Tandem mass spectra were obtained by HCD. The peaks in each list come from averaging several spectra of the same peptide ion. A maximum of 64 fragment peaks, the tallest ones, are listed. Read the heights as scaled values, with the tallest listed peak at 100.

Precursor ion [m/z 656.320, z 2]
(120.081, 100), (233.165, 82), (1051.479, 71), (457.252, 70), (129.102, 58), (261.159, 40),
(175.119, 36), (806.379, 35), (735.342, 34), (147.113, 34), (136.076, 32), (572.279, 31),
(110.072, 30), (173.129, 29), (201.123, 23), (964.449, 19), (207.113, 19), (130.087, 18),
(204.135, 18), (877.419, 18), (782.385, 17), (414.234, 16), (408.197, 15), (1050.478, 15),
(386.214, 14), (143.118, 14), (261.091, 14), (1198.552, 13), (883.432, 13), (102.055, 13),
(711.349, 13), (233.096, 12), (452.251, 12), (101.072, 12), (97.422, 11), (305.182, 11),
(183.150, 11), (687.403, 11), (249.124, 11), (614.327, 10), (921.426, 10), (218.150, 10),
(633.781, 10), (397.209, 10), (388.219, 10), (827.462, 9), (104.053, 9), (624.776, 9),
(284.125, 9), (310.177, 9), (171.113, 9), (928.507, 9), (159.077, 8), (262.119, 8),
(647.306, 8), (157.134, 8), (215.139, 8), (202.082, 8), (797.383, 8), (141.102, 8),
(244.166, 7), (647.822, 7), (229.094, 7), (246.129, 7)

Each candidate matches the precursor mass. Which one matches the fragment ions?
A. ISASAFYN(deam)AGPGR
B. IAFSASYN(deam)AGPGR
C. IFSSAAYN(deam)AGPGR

C, sequence IFSSAAYN(deam)AGPGR.

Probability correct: 0.99
Peak annotations: immonium F = 120.081, immonium Y = 136.076, int. SA = 159.077, y1 = 175.119, a2 = 233.165, b2 = 261.159, y4 = 386.214, y5 = 457.252, y6 = 572.279, y7 = 735.342, y8 = 806.379, y9 = 877.419, y10 = 964.449, y11 = 1051.479, y12 = 1198.552